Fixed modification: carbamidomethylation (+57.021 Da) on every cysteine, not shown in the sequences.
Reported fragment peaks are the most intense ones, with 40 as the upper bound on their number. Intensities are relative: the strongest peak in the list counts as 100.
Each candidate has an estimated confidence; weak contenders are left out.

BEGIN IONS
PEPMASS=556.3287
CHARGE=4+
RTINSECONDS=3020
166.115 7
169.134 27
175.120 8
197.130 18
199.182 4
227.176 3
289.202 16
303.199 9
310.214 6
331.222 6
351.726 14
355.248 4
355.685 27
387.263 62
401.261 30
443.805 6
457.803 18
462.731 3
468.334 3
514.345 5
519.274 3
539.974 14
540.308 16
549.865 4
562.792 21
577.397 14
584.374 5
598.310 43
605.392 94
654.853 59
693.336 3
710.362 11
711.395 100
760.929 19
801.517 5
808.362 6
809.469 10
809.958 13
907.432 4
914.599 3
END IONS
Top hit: VVRLHPVILASIVDSYERR (firm, 99%)
Elemental formula: C100H168N30O27
Monoisotopic mass: 2221.2695 Da
Backbone bonds with an ion: 13 of 18
Species: Homo sapiens
Precursor neutral mass: 2221.286 Da
Order not fixed by the main ion series: V1-R3, V13-D14, S15-E17
Assigned peaks:
  166.12 y(2)++
  169.13 PV-CO internal
  175.12 y(1)
  197.13 PV internal
  199.18 IL-CO internal
  227.18 IL internal
  303.20 b(5)++
  310.21 PVI internal
  331.22 y(2)
  351.73 b(6)++
  355.25 b(3)
  355.69 y(5)++
  401.26 b(7)++
  457.80 b(8)++
  462.73 y(7)++
  468.33 b(4)
  514.35 b(9)++
  519.27 y(8)++
  539.97 y(14)+++
  540.31 y(14)+++ M+1
  549.87 b(10)++
  562.79 y(9)++
  577.40 a(5)
  584.37 b(11)-H2O++
  598.31 y(10)++
  605.39 b(5)
  654.85 y(11)++
  693.34 y(5)-NH3
  710.36 y(5)
  711.40 y(12)++
  760.93 y(13)++
  801.52 b(7)
  808.36 y(6)-NH3
  907.43 y(7)-NH3
  914.60 b(8)

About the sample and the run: The material is from Homo sapiens. The digesting enzyme was trypsin. Method used for fragmentation: HCD.